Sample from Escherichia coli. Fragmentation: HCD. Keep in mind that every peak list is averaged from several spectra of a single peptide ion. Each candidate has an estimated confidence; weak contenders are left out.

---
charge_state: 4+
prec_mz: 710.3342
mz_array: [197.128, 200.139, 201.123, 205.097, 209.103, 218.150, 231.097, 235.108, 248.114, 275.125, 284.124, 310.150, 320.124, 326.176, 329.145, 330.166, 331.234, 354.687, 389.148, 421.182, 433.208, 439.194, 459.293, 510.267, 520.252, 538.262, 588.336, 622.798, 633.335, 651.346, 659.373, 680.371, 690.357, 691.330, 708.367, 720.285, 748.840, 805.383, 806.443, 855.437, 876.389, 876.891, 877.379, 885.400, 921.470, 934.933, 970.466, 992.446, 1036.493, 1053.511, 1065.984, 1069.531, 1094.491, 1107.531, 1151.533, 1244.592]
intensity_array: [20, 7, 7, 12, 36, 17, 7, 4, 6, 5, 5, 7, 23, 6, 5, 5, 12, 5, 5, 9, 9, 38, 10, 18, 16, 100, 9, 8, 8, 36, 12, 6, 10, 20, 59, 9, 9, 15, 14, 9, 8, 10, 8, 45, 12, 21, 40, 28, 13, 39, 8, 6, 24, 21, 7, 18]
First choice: HATEVLGFDVC[Carbamidomethyl]LDHHADDFAEQLAK
Chance of being right: 0.99
Also possible: none
Modified residues: carbamidomethylation on C11; Theoretical neutral mass: 2837.3079 Da; Matched intensity: 90%; Cleavages seen: 22 of 24
Fragment ions:
- 218.150: y2
- 331.234: y3
- 459.293: y4
- 588.336: y5
- 659.373: y6
- 806.443: y7
- 921.470: y8
- 1036.493: y9
- 1107.531: y10
- 1244.592: y11
- 622.798: y11 2+
- 691.330: y12 2+
- 748.840: y13 2+
- 805.383: y14 2+
- 885.400: y15 2+
- 934.933: y16 2+
- 992.446: y17 2+
- 1065.984: y18 2+
- 1094.491: y19 2+
- 209.103: b2
- 310.150: b3
- 439.194: b4
- 538.262: b5
- 651.346: b6
- 326.176: b6 2+
- 708.367: b7
- 354.687: b7 2+
- 855.437: b8
- 970.466: b9
- 1069.531: b10
- 200.139: y2-H2O
- 201.123: y2-NH3
- 876.389: y15-H2O 2+
- 876.891: y15-NH3 2+
- 421.182: b4-H2O
- 520.252: b5-H2O
- 633.335: b6-H2O
- 690.357: b7-H2O
- 510.267: a5
- 680.371: a7
- 205.097: int(GF)
- 231.097: int(TE)
- 275.125: int(HH)
- 320.124: int(GFD)
- 329.145: int(AEQ)
- 330.166: int(TEV)
- 389.148: int(C[Carbamidomethyl]LD)
- 433.208: int(LGFD)
- 877.379: y15-NH3 2+ iso1